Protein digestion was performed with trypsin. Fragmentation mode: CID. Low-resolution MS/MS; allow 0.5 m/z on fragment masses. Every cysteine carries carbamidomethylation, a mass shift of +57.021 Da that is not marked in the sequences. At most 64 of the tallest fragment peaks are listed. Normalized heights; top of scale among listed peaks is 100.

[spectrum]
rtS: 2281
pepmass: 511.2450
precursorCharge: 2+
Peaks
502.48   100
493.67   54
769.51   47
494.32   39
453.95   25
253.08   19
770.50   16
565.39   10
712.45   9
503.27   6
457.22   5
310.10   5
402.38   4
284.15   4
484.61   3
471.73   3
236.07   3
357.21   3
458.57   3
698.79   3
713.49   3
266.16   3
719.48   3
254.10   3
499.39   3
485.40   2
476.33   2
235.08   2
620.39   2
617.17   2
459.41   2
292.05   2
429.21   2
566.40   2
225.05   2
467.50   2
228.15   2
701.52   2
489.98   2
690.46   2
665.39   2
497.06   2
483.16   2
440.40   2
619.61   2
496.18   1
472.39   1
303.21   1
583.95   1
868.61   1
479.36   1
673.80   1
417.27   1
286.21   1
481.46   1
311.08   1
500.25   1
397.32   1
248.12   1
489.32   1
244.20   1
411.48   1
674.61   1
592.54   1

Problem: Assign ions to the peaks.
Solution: 402.38 (y3) | 565.39 (y4) | 712.45 (y5) | 769.51 (y6) | 453.95 (y7 2+) | 253.08 (b2) | 310.10 (b3) | 457.22 (b4) | 620.39 (b5) | 719.48 (b6) | 235.08 (b2-H2O) | 292.05 (b3-H2O) | 429.21 (a4) | 502.48 (precursor-H2O 2+) | 566.40 (y4 iso1) | 713.49 (y5 iso1) | 770.50 (y6 iso1)

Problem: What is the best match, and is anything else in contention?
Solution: {"DHGFYVQR": "high, 99%"}

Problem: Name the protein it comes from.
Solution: Uncharacterized protein (NWMN_0347, A0A0H3K6W6), residues 48 to 55.

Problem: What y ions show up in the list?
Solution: y3, y4, y5, y6 and y7.

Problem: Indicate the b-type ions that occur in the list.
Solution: b2, b3, b4, b5 and b6.

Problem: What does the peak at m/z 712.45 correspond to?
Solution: At m/z 712.45: y5, corresponding to the last 5 residues (FYVQR), charge 1+.